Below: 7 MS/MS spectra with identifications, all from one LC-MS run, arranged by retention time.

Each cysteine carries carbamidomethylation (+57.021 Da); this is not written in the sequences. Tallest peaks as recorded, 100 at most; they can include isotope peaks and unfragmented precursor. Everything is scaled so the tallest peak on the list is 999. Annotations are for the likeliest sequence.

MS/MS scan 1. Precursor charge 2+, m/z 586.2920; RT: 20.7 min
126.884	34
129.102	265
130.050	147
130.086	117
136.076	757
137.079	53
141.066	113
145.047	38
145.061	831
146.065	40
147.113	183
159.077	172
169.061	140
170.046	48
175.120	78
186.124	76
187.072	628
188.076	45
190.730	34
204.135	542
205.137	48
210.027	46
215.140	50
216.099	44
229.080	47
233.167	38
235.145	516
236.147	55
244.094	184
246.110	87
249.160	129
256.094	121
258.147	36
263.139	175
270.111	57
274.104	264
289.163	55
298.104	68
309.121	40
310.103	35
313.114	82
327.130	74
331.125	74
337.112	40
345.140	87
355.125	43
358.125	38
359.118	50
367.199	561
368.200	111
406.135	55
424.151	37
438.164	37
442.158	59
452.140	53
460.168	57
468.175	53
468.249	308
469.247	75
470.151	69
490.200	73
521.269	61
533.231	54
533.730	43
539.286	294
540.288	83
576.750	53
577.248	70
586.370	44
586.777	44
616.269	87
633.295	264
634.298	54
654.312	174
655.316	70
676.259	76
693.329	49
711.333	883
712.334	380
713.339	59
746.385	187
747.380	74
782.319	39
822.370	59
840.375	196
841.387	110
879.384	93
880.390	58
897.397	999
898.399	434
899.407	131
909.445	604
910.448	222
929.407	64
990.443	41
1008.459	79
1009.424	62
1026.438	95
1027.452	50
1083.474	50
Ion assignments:
175.120,y1 +R
289.163,y2 +N
633.295,y5 +NTE
746.385,y6 +I
909.445,y7 +Y
263.139,b2 +YV
539.286,b4 +YI
616.269,y5-NH3
235.145,a2
327.130,internal NTE-H2O
345.140,internal NTE
136.076,imm(Y)
137.079,imm(Y)+i
236.147,a2+i
540.288,b4+i
634.298,y5+i
910.448,y7+i
ID: YVYINTENR
Reliability: 0.95
Alternatives: none found
Formula: C52H78N14O17
Precursor error: +2.1 ppm
Matched intensity: 24%
Neutral mass: 1170.569 Da

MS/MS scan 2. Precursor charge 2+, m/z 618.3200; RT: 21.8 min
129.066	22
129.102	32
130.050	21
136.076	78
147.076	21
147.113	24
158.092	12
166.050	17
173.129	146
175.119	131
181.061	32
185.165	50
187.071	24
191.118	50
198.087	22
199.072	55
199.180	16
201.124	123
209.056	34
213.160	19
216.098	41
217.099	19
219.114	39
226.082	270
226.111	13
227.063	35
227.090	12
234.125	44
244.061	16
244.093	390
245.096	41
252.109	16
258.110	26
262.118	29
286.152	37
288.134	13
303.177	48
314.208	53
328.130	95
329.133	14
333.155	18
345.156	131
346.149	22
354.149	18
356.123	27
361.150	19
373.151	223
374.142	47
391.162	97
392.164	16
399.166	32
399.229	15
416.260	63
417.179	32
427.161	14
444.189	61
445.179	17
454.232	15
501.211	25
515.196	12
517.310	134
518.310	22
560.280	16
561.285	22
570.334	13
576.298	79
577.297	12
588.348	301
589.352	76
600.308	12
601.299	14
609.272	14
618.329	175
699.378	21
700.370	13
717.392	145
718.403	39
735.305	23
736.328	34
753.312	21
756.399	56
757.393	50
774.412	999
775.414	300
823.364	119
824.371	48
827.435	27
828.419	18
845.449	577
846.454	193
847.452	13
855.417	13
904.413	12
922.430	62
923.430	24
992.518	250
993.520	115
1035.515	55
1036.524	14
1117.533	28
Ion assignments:
147.113,y1 +K
576.298,y6
736.328,y7 +C
823.364,y8 +S
922.430,y9 +V
1035.515,y10 +L
201.124,b2 +SI
314.208,b3 +L
757.393,b7
129.102,y1-H2O
904.413,y9-H2O
173.129,a2
577.297,y6+i
824.371,y8+i
923.430,y9+i
1036.524,y10+i
ID: SILVSCPTSSGK
Reliability: 0.90
Alternatives: none found
Formula: C51H90N14O19S
Precursor error: +2.2 ppm
Matched intensity: 12%
Neutral mass: 1234.625 Da
Likely interfering peptide: ENFAGEATLQR (2+, m/z 618.31): y1 175.119, b2 244.093, y2 303.177, b3 391.162, y3 416.260, y4 517.310, y5 588.348, y6 717.392, y7 774.412, y8 845.449, y9 992.518

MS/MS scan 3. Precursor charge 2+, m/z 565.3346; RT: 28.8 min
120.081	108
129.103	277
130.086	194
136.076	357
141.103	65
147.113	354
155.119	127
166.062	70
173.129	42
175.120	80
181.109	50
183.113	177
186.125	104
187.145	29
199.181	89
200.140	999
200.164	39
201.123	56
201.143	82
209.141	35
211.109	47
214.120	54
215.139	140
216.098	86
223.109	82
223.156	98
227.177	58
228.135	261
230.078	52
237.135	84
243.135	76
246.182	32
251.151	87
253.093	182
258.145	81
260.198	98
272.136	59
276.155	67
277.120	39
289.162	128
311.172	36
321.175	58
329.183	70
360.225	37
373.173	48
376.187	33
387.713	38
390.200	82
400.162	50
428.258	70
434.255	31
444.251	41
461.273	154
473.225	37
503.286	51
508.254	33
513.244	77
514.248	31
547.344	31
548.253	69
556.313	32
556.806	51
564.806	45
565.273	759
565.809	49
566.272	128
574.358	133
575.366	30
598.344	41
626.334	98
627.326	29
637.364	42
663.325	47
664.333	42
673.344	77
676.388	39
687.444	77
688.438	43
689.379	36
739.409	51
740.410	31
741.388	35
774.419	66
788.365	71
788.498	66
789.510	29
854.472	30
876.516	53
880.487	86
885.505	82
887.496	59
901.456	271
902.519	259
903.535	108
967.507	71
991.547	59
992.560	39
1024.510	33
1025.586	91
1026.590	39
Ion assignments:
147.113,y1 +K
246.182,y2 +V
360.225,y3 +N
461.273,y4 +T
574.358,y5 +I
687.444,y6 +L
228.135,b2 +NL
556.313,b5 +NTL
129.103,y1-H2O
130.086,y1-NH3
444.251,y4-NH3
885.505,y8-NH3
211.109,b2-NH3
200.140,a2
311.172,internal LNT-H2O
329.183,internal LNT
201.143,a2+i
575.366,y5+i
ID: NLNTLITNVK
Reliability: 0.99
Alternatives: none found
Formula: C49H88N14O16
Precursor error: +3.9 ppm
Matched intensity: 30%
Neutral mass: 1128.655 Da
Likely interfering peptide: YSGFEIISSK (2+, m/z 565.79): y3 321.175, y5 547.344, y6 676.388, y9 967.507

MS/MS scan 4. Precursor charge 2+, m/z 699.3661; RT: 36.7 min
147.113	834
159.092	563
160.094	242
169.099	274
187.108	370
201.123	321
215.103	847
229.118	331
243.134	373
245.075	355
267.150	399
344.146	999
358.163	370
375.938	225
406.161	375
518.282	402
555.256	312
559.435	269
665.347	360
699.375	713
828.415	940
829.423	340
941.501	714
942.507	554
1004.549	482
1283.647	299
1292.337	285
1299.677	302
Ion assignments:
147.113,y1 +K
518.282,y4 +EEI
665.347,y5 +F
828.415,y6 +Y
941.501,y7 +L
215.103,b2 +VD
344.146,b3 +E
187.108,a2
243.134,internal EL
245.075,internal DE
358.163,internal DEL
406.161,internal FEE
829.423,y6+i
942.507,y7+i
ID: VDELLYFEEIK
Reliability: 0.99
Alternatives: none found
Formula: C66H100N12O21
Precursor error: +3.6 ppm
Matched intensity: 61%
Neutral mass: 1396.718 Da

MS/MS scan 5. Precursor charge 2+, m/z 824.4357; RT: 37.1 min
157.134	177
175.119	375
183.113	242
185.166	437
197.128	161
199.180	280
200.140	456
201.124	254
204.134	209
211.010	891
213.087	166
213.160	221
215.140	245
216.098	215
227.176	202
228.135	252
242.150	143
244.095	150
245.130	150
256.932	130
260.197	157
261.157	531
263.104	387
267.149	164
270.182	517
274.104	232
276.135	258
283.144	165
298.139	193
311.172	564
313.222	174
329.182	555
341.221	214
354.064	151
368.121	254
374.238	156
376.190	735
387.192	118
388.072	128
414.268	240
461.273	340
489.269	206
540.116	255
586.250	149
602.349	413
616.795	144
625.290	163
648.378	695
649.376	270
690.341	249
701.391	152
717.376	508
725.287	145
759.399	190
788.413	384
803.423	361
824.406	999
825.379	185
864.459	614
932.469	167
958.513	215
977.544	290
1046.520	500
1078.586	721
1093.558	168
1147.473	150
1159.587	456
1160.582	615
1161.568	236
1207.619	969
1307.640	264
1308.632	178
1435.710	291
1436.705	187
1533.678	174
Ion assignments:
260.197,y2 +IK
374.238,y3 +N
461.273,y4 +S
690.341,y6 +ND
803.423,y7 +L
932.469,y8 +E
1046.520,y9 +N
1159.587,y10 +I
263.104,b2 +FD
376.190,b3 +I
489.269,b4 +L
602.349,b5 +I
958.513,b8 +NEL
1160.582,y10+i
ID: FDILINELNDSNIK
Reliability: 0.99
Alternatives: none found
Formula: C73H118N18O25
Precursor error: +3.2 ppm
Matched intensity: 21%
Neutral mass: 1646.857 Da

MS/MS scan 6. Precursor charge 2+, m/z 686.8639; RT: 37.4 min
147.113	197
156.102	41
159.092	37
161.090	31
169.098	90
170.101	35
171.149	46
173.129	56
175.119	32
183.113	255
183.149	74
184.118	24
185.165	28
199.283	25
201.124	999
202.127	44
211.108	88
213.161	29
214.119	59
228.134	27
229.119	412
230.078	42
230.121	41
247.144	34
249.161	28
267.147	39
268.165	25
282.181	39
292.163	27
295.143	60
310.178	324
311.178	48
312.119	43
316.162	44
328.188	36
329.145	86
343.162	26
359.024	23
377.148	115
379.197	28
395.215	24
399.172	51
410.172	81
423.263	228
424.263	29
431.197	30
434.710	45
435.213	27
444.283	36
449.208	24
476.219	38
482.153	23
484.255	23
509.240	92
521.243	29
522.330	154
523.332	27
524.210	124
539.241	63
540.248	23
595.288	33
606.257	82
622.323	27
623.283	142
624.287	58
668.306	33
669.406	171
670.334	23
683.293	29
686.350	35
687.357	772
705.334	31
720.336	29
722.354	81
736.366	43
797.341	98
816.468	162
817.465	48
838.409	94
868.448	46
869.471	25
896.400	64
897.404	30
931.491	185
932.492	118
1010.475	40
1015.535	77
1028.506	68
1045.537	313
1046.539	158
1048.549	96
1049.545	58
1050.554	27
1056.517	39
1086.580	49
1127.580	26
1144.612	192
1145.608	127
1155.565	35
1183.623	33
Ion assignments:
147.113,y1 +K
310.178,y2 +Y
423.263,y3 +I
522.330,y4 +V
669.406,y5 +F
816.468,y6 +F
931.491,y7 +D
1045.537,y8 +N
1144.612,y9 +V
229.119,b2 +EV
328.188,b3 +V
1028.506,y8-NH3
1127.580,y9-NH3
211.108,b2-H2O
539.241,b5-H2O
201.124,a2
185.165,internal VI-CO
213.161,internal VI
214.119,internal VN
230.078,internal ND
247.144,internal FV
295.143,internal FF
329.145,internal VND
377.148,internal NDF
410.172,internal DFF
509.240,internal DFFV
202.127,a2+i
230.121,b2+i
311.178,y2+i
424.263,y3+i
523.332,y4+i
540.248,b5-H2O+i
817.465,y6+i
932.492,y7+i
1046.539,y8+i
1145.608,y9+i
ID: EVVNDFFVIYK
Reliability: 0.99
Alternatives: none found
Formula: C67H97N13O18
Precursor error: +4.2 ppm
Matched intensity: 56%
Neutral mass: 1371.713 Da
Likely interfering peptide: VSCAQHNVLPIGLFDQMK (3+, m/z 686.35): y4 521.243, y5 668.306, b6 683.293, b7 797.341, y9 1048.549

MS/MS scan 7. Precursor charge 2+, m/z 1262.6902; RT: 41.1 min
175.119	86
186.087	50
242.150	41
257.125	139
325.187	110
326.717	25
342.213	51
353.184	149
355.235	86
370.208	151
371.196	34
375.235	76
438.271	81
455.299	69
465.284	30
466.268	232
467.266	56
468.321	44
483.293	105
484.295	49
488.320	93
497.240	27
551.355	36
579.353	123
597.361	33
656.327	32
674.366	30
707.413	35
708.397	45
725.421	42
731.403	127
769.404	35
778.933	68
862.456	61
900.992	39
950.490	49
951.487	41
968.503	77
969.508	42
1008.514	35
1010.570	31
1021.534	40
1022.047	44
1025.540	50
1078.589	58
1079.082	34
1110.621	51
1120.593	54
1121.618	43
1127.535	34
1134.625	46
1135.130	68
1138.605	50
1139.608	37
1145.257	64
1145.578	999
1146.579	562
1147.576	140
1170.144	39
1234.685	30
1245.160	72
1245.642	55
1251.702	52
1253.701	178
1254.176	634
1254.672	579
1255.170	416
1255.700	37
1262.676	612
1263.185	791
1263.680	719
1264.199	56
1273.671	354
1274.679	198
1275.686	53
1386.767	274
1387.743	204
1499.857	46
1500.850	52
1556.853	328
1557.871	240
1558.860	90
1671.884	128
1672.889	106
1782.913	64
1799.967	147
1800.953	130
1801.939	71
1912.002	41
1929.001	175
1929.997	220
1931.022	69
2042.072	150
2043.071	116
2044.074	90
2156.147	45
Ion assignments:
175.119,y1 +R
375.235,y3 +SL
488.320,y4 +I
731.403,y7 +GGE
862.456,y8 +M
1145.578,y10 +PW
1273.671,y11 +K
1386.767,y12 +I
1499.857,y13 +I
1556.853,y14 +G
778.933,y14^2
1671.884,y15 +D
1799.967,y16 +Q
1929.001,y17 +E
2042.072,y18 +L
1021.534,y18^2
1134.625,y20^2 +LL
1170.144,y21^2 +A
186.087,b2 +QG
257.125,b3 +A
370.208,b4 +L
483.293,b5 +L
725.421,b7 +LE
968.503,b9 +QD
1025.540,b10 +G
1138.605,b11 +I
1251.702,b12 +I
1782.913,y16-NH3
353.184,b4-NH3
465.284,b5-H2O
466.268,b5-NH3
579.353,b6-NH3
707.413,b7-H2O
708.397,b7-NH3
950.490,b9-H2O
1008.514,b10-NH3
1120.593,b11-H2O
1234.685,b12-NH3
342.213,a4
455.299,a5
1110.621,a11
1254.176,prec-NH3^2
1262.676,prec^2
242.150,internal GAL
355.235,internal GALL
371.196,internal LEQ
484.295,b5+i
951.487,b9-H2O+i
969.508,b9+i
1135.130,y20^2+i
1139.608,b11+i
1146.579,y10+i
1147.576,y10+2i
1254.672,prec-NH3^2+i
1255.170,prec-NH3^2+2i
1263.185,prec^2+i
1263.680,prec^2+2i
1274.679,y11+i
1275.686,y11+2i
1500.850,y13+i
1672.889,y15+i
1929.997,y17+i
2043.071,y18+i
2044.074,y18+2i
ID: QGALLLEQDGIIKPWMGGEISLR
Reliability: 0.99
Alternatives: none found
Formula: C113H186N30O33S
Precursor error: +5.5 ppm
Matched intensity: 83%
Neutral mass: 2523.366 Da

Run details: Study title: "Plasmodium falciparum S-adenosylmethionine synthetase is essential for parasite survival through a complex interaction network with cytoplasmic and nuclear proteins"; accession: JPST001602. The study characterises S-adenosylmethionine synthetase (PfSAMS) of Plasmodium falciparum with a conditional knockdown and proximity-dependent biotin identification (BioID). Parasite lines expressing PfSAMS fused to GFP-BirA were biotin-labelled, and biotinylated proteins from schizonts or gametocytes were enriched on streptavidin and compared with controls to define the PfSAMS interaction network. Conditions of this sample: organism: Plasmodium falciparum; strain: NF54; extract: streptavidin pull-down of biotinylated proteins; method: nanoLC-MS/MS Orbitrap Exploris 480 DDA positive mode. The proteins had been digested by trypsin. Fragmentation | HCD.